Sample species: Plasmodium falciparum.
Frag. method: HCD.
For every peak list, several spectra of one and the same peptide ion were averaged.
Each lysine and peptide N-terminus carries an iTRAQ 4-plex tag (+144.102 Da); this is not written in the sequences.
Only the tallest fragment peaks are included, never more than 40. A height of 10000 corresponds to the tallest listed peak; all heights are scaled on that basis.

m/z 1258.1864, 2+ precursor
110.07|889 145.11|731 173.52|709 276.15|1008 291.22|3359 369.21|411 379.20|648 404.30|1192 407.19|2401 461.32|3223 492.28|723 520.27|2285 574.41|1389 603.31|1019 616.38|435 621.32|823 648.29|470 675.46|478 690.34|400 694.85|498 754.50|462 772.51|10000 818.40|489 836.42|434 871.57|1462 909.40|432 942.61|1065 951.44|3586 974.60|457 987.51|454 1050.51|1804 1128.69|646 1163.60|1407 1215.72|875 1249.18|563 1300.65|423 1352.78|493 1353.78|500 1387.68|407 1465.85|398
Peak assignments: y1+ (291.22), y2+ (404.30), y3+ (461.32), y4+ (574.41), y5+ (675.46), y6+ (772.51), y7+ (871.57), y8+ (942.61), y9+ (1128.69), y10+ (1215.72), y11+ (1352.78), b1+ (276.15), b2+ (407.19), b3+ (520.27), b4+ (621.32), b6+ (836.42), b7+ (951.44), b8+ (1050.51), b9+ (1163.60), b10+ (1300.65), b11+ (1387.68), y6-H2O+ (754.50), b4-H2O+ (603.31), b5-H2O+ (690.34), b6-H2O+ (818.40), a2+ (379.20), a3+ (492.28), precursor-H2O++ (1249.18), internal-AVPT (369.21), immonium H (110.07), intact tag (145.11), y11+ iso1 (1353.78)
Peptide matches:
  MMITSQDVLHSWAVPTLGLK: 99%
Molecular formula: C108[13C]6H187N27[15N]2O30S2
Calculated mass: 2514.3582 Da
Share of listed intensity explained: 92%
Cleavages seen: 18 of 19
Order not shown by the fragments: S5-Q6